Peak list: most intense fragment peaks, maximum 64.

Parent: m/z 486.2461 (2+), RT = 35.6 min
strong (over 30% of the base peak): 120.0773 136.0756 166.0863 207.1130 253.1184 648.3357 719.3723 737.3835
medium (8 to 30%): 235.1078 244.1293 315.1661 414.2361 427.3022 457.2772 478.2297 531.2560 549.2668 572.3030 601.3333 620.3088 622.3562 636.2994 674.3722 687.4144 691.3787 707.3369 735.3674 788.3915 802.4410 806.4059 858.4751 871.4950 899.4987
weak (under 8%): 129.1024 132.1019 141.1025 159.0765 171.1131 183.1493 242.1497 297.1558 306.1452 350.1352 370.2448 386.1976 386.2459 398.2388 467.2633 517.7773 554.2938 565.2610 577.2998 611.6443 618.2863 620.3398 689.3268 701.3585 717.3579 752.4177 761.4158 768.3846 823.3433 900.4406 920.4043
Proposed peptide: AYDKAVASF
Reliability: 0.99
PTMs: none | Formula: C45H66N10O14 | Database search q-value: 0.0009 | Protein match: Survival motor neuron protein (SMN1, Q16637) | Location: 42-50 | Measured neutral mass: 970.478 Da | Order not fixed by the main ion series: none
Labelled peaks:
166.0863,y1
207.1130,a2
253.1184,y2
719.3723,b7
737.3835,y7
136.0756,immonium Y
648.3357,b6
549.2668,b5
235.1078,b2
806.4059,b8
531.2560,b5-18
414.2361,DKAV internal
478.2297,b4
788.3915,b8-18
622.3562,y6
691.3787,a7
315.1661,DKA internal
244.1293,DK internal
159.0765,AS internal
370.2448,KAVA internal
620.3398,a6
900.4406,y8
306.1452,y3-18
171.1131,AV internal
350.1352,b3
701.3585,b7-18
242.1497,AVA internal

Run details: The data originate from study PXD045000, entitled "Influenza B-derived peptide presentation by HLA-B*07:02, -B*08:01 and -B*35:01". Taxonomy: Homo sapiens. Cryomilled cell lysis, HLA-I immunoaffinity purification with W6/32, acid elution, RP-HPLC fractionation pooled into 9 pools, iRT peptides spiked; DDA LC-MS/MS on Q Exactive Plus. Sample conditions: strain: C1R.B*07:02; material: B-lymphoblastoid cells; genotype: transfected with HLA-B*07:02; treatment: uninfected; extract: HLA class I peptides immunopurified with W6/32 antibody; fraction: pool 4. The peptides under study were measured in the absence of a protease digestion step.